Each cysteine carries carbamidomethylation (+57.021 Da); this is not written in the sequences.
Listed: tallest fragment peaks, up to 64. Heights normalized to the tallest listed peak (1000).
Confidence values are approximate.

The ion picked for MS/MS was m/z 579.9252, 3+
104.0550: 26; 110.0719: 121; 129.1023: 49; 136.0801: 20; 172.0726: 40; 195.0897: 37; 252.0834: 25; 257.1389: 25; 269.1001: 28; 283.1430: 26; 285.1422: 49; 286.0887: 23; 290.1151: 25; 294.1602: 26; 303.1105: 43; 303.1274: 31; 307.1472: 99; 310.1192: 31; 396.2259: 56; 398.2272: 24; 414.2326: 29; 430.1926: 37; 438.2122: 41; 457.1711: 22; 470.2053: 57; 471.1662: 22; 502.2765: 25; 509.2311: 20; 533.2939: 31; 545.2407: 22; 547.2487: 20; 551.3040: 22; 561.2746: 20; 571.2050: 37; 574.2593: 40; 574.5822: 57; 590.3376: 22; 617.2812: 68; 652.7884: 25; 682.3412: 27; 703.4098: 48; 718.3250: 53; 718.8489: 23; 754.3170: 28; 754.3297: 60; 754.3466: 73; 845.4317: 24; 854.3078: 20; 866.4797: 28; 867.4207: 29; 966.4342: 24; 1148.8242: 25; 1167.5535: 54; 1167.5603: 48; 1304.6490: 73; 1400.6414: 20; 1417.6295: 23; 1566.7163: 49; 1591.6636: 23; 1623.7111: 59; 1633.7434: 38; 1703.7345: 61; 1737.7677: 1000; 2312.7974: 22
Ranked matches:
#1 NGMMHGDKIHFYCK | confident, 99%
Modified residues: only the fixed ones
Elemental formula: C75H112N22O20S3
Explained intensity: 63%
Bond coverage: 10 of 13
Peak identities: 307.1472 y_2, 470.2053 y_3, 617.2812 y_4, 754.3297 y_5, 867.4207 y_6, 1167.5603 y_9, 718.3250 y_11²⁺, 1566.7163 y_12, 1623.7111 y_13, 172.0726 b_2, 303.1105 b_3, 571.2050 b_5, 1591.6636 b_13, 129.1023 y_1-H2O, 290.1151 y_2-NH3, 1417.6295 y_11-H2O, 286.0887 b_3-NH3, 966.4342 b_9-H2O, 574.2593 precursor-NH3³⁺, 1737.7677 precursor, 414.2326 GDKI internal, 438.2122 HGDK internal, 457.1711 GMMH internal, 471.1662 FYC internal, 104.0550 imm M, 110.0719 imm H

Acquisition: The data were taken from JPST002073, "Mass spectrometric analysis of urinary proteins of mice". Species of origin: Mus musculus. Sample details: material: urine. Enzyme: trypsin. The spectra were recorded on TripleTOF 5600.